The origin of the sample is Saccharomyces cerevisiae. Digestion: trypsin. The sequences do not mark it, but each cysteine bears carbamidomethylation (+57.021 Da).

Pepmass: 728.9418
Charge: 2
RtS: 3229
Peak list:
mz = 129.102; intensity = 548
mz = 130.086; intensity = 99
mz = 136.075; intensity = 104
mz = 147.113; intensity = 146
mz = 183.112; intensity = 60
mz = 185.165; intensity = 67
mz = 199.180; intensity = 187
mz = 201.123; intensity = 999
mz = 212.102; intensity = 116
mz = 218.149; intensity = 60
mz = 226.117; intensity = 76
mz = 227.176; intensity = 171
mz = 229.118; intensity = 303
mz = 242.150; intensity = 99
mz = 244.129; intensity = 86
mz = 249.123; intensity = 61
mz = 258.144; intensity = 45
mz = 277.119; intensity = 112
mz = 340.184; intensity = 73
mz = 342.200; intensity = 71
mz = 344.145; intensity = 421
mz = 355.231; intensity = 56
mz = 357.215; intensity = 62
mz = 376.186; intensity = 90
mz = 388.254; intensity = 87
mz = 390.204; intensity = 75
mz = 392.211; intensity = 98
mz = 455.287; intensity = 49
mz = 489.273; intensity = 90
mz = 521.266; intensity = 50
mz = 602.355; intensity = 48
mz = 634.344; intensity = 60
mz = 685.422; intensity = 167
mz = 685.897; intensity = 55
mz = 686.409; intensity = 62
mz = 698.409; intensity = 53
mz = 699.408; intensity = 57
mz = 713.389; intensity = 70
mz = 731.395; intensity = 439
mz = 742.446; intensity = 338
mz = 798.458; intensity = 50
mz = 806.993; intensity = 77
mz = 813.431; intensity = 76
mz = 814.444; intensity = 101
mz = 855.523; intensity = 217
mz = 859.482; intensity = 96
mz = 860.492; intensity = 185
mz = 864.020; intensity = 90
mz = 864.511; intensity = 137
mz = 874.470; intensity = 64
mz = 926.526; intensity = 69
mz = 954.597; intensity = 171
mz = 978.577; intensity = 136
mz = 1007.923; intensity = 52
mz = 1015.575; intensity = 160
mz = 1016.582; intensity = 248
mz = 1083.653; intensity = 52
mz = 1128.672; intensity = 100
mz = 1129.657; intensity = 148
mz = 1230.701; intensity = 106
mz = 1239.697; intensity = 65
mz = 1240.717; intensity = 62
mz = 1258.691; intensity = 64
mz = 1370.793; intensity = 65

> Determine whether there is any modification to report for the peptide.
No.

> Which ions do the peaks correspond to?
{"129.102": "y1-H2O", "742.446": "y7", "855.523": "y8", "199.180": "a2", "954.597": "y9", "227.176": "b2", "685.422": "y6", "147.113": "y1", "1230.701": "y11", "130.086": "y1-NH3", "376.186": "internal-FEV", "489.273": "internal-LFEV", "388.254": "y3", "390.204": "internal-LFE", "342.200": "internal-EVL", "355.231": "internal-ILQ", "1083.653": "y10", "602.355": "b5", "258.144": "y2-NH3"}

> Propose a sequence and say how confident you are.
ILFEVLGPSILQK (prob. 99%)
Probably mixed in: DIDIDKLIQLGVKPLESSAK, charge 3, m/z 728.08; its peaks: y2 218.149, b2 229.118, b3 344.145, y4 392.211, y6 634.344, y7 731.395, b7 813.431, y8 859.482, y10 1015.575